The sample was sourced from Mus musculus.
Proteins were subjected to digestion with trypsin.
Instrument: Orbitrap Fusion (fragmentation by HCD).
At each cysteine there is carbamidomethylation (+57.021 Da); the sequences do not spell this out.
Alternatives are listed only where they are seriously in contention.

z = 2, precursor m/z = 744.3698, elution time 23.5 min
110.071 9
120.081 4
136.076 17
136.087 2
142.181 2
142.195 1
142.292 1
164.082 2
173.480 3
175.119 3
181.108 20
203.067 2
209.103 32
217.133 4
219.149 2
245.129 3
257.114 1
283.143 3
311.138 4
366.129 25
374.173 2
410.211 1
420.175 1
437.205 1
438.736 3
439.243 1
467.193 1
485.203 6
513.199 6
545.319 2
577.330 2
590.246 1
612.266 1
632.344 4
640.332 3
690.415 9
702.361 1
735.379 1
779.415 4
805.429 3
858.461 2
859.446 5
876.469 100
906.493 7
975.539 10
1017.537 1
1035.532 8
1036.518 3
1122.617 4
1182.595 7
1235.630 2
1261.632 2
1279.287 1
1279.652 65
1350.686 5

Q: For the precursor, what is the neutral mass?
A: Multiplying (m/z − 1.00728) by 2 gives a neutral mass of 1486.725 Da.

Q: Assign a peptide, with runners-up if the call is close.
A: SDYFVPFSAGK(gg)R, 99%

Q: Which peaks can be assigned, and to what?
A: F immonium at 120.08, Y immonium at 136.08, y1 at 175.12, b2 at 203.07, PF-CO internal at 217.13, PF internal at 245.13, YF-CO internal at 283.14, YF internal at 311.14, b3 at 366.13, y7(2+) at 438.74, a4 at 485.20, b4 at 513.20, y4 at 545.32, b5 at 612.27, y5 at 632.34, PFSAGK(gg) internal at 702.36, y6 at 779.42, y7-H2O at 858.46, y7-NH3 at 859.45, y7 at 876.47, y8 at 975.54, y9 at 1122.62